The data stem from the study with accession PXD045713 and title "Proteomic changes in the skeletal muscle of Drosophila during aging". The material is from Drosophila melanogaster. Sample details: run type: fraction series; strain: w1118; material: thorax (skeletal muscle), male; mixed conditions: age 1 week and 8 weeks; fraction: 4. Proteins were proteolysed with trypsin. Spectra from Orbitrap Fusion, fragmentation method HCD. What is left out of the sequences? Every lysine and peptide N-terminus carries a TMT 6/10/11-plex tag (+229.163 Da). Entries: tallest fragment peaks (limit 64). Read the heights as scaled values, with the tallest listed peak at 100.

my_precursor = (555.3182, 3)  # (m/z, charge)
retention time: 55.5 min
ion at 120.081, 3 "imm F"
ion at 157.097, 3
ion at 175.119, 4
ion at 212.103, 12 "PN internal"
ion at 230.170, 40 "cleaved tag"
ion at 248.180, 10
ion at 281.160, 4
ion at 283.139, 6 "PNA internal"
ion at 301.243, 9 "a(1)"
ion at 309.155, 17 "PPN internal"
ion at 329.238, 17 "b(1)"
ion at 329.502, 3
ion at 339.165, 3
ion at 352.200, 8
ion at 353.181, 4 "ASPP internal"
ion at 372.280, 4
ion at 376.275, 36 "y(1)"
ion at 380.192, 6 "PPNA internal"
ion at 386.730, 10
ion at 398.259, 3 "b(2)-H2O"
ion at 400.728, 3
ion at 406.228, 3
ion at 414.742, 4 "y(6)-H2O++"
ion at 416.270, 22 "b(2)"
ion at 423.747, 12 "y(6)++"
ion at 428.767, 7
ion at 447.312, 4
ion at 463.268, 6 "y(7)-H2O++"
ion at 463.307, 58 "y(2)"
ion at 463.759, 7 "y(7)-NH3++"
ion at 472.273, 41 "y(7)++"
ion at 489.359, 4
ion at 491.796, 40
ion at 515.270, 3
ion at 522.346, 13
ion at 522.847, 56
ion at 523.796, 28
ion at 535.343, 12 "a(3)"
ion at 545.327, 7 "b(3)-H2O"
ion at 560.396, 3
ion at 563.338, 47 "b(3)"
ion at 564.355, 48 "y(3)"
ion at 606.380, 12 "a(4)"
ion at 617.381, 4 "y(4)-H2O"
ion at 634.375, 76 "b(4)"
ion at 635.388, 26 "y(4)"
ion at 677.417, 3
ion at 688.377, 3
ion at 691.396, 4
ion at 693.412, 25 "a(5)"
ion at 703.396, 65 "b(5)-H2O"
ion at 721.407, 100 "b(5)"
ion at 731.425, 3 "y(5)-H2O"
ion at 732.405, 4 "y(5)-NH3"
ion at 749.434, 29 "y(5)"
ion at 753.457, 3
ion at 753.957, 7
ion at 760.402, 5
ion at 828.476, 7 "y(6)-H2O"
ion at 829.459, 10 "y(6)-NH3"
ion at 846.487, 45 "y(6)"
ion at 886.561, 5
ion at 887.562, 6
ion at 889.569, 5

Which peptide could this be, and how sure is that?
VSFASPPNATSK 0.99

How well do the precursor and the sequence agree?
From the calculated m/z, 555.3188, an error of -1.1 ppm follows.

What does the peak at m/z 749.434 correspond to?
mz=749.434; ion=y(5); description=the last 5 residues (NATSK), charge 1+

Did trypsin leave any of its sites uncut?
No site was missed.

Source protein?
Secretory 16, isoform I (Sec16, X2JEM2), residues 1638 to 1649.